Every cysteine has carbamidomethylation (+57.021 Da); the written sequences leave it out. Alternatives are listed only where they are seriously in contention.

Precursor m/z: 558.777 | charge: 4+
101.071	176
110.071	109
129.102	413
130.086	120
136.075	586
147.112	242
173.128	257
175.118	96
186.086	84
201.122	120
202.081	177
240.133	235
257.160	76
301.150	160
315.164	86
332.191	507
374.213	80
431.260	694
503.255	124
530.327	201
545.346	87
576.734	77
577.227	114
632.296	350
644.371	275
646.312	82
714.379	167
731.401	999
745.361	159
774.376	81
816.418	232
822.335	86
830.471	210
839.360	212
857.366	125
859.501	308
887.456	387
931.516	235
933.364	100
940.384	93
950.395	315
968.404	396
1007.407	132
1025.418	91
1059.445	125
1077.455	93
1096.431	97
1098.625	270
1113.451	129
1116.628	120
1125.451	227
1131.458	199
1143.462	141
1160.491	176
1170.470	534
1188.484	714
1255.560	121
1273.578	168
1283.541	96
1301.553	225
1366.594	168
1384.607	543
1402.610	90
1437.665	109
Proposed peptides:
1. ETHKDDGGQYGITVSNVVGQK (near certain, 99%)
Modified residues: none
Molecular formula: C94H150N28O35
Bonds covered: 11 of 20
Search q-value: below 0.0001
Neutral mass: 2231.079 Da
Fragment annotation:
* 101.071 = immonium Q
* 110.071 = immonium H
* 129.102 = y1-H2O
* 130.086 = y1-NH3
* 136.075 = immonium Y
* 147.112 = y1
* 173.128 = int. TV-CO
* 186.086 = int. GQ
* 201.122 = int. TV
* 202.081 = int. SN
* 301.150 = int. VSN
* 315.164 = y3-NH3
* 332.191 = y3
* 431.260 = y4
* 530.327 = y5
* 644.371 = y6
* 714.379 = y7-NH3
* 731.401 = y7
* 822.335 = b8-H2O
* 830.471 = y8
* 931.516 = y9
* 950.395 = b9-H2O
* 968.404 = b9
* 1113.451 = b10-H2O
* 1131.458 = b10
* 1160.491 = a11
* 1170.470 = b11-H2O
* 1188.484 = b11
* 1384.607 = b13-H2O
* 1402.610 = b13
Looks chimeric with: QKAETVQAALEEAQR, 3+, precursor 557.96. Ions: y1 175.118, b2 257.160, y3 374.213, y4 503.255, y5 632.296, y7 816.418, y8 887.456

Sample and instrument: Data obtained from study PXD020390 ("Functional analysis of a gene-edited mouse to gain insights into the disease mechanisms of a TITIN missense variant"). The analysed material came from Mus musculus. Sample conditions: material: heart. Protease: trypsin. Acquisition was done on Q Exactive.